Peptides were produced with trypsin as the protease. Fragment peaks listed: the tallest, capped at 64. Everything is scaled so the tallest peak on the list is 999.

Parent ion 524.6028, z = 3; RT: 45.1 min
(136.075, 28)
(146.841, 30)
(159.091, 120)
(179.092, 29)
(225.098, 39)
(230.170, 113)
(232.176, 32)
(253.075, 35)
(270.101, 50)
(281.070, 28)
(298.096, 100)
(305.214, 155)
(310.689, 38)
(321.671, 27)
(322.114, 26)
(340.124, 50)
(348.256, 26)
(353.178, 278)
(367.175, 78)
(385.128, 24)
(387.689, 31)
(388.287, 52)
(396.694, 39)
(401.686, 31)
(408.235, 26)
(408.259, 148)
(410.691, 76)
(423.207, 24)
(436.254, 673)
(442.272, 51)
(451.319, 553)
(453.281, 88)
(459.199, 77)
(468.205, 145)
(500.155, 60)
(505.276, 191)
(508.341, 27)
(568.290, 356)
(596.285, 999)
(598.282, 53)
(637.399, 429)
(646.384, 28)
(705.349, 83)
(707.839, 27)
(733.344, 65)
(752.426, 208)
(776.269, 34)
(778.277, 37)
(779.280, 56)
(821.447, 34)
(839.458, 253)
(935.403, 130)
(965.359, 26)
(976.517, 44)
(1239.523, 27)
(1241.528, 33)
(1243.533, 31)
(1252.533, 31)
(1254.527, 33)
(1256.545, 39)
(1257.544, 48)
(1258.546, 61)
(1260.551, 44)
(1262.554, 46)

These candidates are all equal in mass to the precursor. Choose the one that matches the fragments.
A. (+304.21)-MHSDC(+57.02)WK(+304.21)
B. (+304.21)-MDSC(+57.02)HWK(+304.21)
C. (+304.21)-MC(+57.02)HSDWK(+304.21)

C, that is, (+304.21)-MC(+57.02)HSDWK(+304.21). For the b and y ions, the match counts are 5 for A, 5 for B and 12 for C.

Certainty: 99%
Fragment assignments: 596.285: b2, 436.254: b1, 451.319: y1, 637.399: y2, 568.290: a2, 839.458: y4, 752.426: y3, 305.214: whole tag, 408.259: a1, 468.205: b5++, 935.403: b5, 159.091: immonium W, 298.096: int(C(+57.02)H), 705.349: a3, 367.175: b3++, 459.199: b5-H2O++, 410.691: b4++, 733.344: b3, 500.155: int(C(+57.02)HSD), 270.101: int(C(+57.02)H-CO), 340.124: int(HSD), 976.517: y5, 225.098: int(HS), 310.689: y2-NH3++, 821.447: y4-H2O, 401.686: b4-H2O++, 322.114: int(HSD-H2O), 385.128: int(C(+57.02)HS)